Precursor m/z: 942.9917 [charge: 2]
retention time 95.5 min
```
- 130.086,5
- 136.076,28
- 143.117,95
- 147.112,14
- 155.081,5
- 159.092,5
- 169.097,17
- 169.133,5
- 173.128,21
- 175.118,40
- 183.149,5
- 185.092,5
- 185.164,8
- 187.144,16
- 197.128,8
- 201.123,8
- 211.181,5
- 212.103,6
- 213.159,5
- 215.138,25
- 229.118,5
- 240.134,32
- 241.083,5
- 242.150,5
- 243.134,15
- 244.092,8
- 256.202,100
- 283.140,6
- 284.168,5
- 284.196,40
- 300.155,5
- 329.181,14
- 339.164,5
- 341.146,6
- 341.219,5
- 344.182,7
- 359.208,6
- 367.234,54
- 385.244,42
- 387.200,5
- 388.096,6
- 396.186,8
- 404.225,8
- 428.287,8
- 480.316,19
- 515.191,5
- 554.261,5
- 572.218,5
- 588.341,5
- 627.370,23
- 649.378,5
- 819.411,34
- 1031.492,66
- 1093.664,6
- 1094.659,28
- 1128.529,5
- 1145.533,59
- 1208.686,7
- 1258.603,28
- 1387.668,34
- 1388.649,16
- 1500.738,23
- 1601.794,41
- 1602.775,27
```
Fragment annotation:
a1	143.117
y1	175.118
int(IT-CO)	187.144
int(IT-H2O)	197.128
int(NP)	212.103
int(IT)	215.138
int(IE)	243.134
a2	256.202
b2	284.196
int(TIE)	344.182
b3-H2O	367.234
b3	385.244
y3-NH3	387.200
y3	404.225
b4-H2O	480.316
int(PDC[Carbamidomethyl]AA)	515.191
y5	588.341
b5	627.370
y7	819.411
y9	1031.492
y10	1145.533
y12	1387.668
y13	1500.738
y14	1601.794
Leading candidate: [Carbamidomethyl]-LITIEINPDC[Carbamidomethyl]AAITQR - 0.70

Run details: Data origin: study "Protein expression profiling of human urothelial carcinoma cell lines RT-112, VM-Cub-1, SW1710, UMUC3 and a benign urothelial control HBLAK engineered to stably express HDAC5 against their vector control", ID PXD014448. The sample comes from Homo sapiens. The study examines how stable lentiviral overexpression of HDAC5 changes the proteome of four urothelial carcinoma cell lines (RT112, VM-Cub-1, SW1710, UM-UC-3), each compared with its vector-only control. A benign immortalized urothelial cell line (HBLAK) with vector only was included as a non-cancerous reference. Sample details: strain: RT-112; material: cultured cells; genotype: HDAC5 overexpression (lentiviral); health: urothelial carcinoma; medium: DMEM GlutaMAX with 10% fetal calf serum. The proteins had been digested by trypsin. Mass spectrometer Q Exactive, fragmentation HCD.